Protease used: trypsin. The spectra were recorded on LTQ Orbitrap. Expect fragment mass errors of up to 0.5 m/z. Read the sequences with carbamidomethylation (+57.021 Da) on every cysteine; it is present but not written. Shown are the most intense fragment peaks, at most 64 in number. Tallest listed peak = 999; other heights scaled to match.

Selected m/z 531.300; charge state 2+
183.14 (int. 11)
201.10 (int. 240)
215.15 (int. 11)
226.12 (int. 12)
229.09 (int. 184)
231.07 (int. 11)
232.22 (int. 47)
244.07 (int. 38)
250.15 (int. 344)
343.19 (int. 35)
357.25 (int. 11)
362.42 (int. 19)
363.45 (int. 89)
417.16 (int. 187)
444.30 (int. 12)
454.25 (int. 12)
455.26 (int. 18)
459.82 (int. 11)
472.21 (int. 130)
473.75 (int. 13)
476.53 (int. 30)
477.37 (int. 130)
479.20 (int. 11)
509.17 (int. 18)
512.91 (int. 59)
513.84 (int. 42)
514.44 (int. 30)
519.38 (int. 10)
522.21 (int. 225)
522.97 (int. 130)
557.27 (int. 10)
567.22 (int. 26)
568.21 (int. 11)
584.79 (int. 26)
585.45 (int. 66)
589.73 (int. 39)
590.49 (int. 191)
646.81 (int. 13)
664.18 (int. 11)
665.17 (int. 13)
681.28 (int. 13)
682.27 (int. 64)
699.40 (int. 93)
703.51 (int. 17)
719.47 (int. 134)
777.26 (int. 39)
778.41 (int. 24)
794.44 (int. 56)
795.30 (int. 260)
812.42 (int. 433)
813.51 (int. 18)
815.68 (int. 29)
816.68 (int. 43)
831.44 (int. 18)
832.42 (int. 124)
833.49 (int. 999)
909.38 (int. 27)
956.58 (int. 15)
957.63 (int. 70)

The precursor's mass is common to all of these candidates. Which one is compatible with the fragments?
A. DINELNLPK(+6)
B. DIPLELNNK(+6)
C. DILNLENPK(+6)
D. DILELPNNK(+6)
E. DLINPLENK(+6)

Choice A, DINELNLPK(+6). Matched b and y ions by option: 15 for A, 8 for B, 7 for C, 8 for D and 7 for E.

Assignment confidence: 0.99
Fragment ions:
m/z 833.49: y7
m/z 812.42: b7
m/z 250.15: y2
m/z 201.10: a2
m/z 522.21: p-H2O++
m/z 590.49: y5
m/z 417.16: y7++
m/z 229.09: b2
m/z 719.47: y6
m/z 477.37: y4
m/z 472.21: b4
m/z 699.40: b6
m/z 363.45: y3
m/z 585.45: b5
m/z 682.27: b6-NH3
m/z 794.44: b7-H2O
m/z 232.22: y2-H2O
m/z 343.19: b3
m/z 909.38: b8
m/z 567.22: b5-H2O
m/z 813.51: b7 13C